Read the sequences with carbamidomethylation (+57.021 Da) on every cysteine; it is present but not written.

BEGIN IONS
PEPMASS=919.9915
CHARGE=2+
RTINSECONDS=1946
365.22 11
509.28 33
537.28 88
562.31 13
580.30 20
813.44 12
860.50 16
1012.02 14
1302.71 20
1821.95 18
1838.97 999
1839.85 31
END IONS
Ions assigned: 1838.97 precursor, 537.28 b5, 509.28 a5, 1302.71 y12, 860.50 b8, 562.31 y5-18, 365.22 y3
Top candidate: LTNAHPIIAEAQSQFAK, 0.60; else another sequence or form, 0.40
Measured neutral mass: 1837.968 Da

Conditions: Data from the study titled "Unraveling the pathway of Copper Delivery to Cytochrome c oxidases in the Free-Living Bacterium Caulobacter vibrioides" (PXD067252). The sample under study is from Caulobacter vibrioides NA1000. Sample conditions: strain: NA1000; material: whole cells. enzyme=trypsin. Instrument for these spectra: timsTOF Pro.